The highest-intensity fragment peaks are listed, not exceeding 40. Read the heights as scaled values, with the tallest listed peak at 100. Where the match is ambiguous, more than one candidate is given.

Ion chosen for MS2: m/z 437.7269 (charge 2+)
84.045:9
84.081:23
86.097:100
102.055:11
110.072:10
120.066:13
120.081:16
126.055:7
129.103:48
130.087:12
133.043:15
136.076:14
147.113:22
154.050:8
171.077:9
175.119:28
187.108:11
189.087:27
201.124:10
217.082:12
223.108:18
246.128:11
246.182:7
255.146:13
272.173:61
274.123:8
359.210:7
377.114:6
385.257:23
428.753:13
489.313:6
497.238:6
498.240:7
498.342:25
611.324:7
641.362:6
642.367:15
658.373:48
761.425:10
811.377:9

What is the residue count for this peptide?
Its length is 7 residues.

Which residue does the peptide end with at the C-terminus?
Arginine [R].

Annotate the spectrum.
84.045: Imm-E-H2O, 86.097: Imm-L/I, 102.055: Imm-E, 133.043: Imm-C(cam), 175.119: y1, 189.087: a2, 217.082: b2, 246.128: internal C[Carbamidomethyl]I-CO, 255.146: y2-NH3, 272.173: y2, 274.123: internal C[Carbamidomethyl]I, 377.114: b3, 385.257: y3, 498.342: y4, 658.373: y5

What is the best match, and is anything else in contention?
1. SEC[Carbamidomethyl]IIPR: 0.99

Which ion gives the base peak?
At m/z 86.097: Imm-L/I, corresponding to the immonium ion of leucine or isoleucine.

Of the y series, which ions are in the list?
y1, y2, y3, y4 and y5.